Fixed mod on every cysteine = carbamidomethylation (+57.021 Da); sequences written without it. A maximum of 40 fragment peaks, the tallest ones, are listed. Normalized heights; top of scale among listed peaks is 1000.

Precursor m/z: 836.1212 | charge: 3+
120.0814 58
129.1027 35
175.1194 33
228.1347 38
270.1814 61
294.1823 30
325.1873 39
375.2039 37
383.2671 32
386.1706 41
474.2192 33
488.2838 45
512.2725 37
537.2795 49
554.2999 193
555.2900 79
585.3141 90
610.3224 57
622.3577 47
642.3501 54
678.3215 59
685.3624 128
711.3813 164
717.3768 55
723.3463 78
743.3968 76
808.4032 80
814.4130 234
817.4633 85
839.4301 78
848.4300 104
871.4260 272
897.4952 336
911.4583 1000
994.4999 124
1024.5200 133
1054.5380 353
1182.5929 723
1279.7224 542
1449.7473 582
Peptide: GVAAGAASLFVLPAVGASQQGVGGFFK
Assignment confidence: 90%
Mods: none
Theoretical neutral mass: 2505.3380 Da
Intensity explained: 35%
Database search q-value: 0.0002
Observed mass: 2505.342 Da
Peak labels: 120.08 (imm(F)), 129.10 (a2), 228.13 (b3), 294.18 (y2), 325.19 (internal PAVG), 555.29 (y5), 711.38 (y7), 839.43 (y8), 1054.54 (y10), 1182.59 (y12), 1449.75 (y15)

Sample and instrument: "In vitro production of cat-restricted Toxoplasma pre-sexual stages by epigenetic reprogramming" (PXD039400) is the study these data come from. Species listed for the study: Homo sapiens and Toxoplasma gondii RH. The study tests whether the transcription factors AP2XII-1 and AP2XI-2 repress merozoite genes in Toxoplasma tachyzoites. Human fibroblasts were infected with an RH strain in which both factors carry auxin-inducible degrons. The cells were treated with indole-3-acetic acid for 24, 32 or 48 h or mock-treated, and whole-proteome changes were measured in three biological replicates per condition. Experimental condition: strain: RH AP2XII-1 mAID / AP2XI-2 mAID; material: infected human foreskin fibroblast cells; genotype: AP2XII-1 and AP2XI-2 conditional double knockdown (auxin-inducible degron); treatment: indole-3-acetic acid (AP2 depletion); time: 48 h; medium: DMEM with 10% fetal bovine serum. Proteins were subjected to digestion with trypsin. Which instrument? Q Exactive HF.